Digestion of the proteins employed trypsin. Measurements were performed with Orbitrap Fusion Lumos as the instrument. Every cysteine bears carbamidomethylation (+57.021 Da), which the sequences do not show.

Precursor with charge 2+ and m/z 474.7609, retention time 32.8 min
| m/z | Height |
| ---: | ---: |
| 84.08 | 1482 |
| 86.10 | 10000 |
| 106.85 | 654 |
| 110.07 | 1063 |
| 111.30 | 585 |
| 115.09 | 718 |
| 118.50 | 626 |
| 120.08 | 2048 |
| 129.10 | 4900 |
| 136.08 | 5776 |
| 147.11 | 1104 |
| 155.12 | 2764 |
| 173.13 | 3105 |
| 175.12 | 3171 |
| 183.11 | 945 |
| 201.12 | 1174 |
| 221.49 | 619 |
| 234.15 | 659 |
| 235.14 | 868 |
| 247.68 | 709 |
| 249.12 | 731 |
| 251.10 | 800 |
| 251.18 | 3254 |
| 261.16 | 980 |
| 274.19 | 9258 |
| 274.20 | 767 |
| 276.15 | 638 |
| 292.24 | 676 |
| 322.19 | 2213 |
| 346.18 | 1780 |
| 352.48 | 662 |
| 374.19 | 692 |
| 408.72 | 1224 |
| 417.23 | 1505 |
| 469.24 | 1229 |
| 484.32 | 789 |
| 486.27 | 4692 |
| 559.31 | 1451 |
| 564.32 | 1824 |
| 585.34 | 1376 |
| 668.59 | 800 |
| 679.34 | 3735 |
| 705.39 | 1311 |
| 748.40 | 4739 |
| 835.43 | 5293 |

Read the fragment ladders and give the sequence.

A precursor at m/z 474.7609 with charge 2+ means a neutral mass of 947.507 Da.

In the y series, reading runs from the C-terminus and begins at water plus a proton (19.018):
y1 175.12: +156.10 = R
y2 274.19: +99.07 = V
y4 486.27: +212.08 = a mass that would fit D + P
y5 585.34: +99.07 = V
y6 748.40: +163.06 = Y
y7 835.43: +87.03 = S
Delta (MH+ - last y): 113.08 = L/I

Sequence with mass gaps: LSYV(212.08 Da)VR. L = Leu or Ile.

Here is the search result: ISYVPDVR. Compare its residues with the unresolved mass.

PD weighs 212.080, for the gap of 212.08.
Peptide mass: 947.508 Da (calculated).

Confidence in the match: confident
Annotation: 86.10 is imm. L/I, 136.08 is imm. Y, 173.13 is a2, 175.12 is y1, 183.11 is b2-18, 201.12 is b2, 251.10 is int(SY), 274.19 is y2, 346.18 is b3-18, 469.24 is y4-17, 486.27 is y4, 585.34 is y5, 748.40 is y6, 835.43 is y7